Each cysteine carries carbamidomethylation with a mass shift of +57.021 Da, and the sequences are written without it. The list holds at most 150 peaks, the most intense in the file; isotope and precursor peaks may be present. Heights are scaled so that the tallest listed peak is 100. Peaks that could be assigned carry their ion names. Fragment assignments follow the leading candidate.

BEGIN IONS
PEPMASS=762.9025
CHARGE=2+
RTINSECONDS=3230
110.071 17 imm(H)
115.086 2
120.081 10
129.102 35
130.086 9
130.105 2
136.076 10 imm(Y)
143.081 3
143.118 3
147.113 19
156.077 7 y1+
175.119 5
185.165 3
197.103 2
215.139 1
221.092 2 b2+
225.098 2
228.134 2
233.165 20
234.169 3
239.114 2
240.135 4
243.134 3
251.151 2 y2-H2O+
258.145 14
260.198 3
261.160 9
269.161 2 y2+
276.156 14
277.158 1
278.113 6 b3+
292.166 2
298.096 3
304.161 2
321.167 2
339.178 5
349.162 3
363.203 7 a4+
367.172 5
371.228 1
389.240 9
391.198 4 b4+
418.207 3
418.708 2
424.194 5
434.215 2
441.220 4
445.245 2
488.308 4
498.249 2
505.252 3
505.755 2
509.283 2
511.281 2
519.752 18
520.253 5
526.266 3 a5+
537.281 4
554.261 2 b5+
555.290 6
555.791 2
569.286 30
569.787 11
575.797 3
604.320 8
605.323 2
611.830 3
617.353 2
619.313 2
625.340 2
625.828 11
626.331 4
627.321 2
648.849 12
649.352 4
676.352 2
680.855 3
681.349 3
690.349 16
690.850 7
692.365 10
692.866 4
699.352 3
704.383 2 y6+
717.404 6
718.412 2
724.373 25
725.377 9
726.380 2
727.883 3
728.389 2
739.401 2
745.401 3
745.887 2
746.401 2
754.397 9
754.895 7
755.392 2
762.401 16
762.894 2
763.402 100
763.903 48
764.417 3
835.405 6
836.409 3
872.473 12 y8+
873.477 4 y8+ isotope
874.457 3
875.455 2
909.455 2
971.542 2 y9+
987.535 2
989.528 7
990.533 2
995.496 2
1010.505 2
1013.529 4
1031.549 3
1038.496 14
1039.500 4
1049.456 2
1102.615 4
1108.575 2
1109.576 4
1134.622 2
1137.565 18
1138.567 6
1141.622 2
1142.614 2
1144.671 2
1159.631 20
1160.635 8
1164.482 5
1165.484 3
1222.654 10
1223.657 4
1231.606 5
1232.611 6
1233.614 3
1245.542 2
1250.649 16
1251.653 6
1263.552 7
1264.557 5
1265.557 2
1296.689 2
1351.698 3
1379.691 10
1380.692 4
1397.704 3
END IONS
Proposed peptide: YGGIYVPAHQAVIH (prob. 0.45); or other (prob. 0.55)
Observed mass: 1523.790 Da

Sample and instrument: Peptides were produced with trypsin as the protease. MS instrument: Orbitrap Exploris 480 | fragmentation: HCD.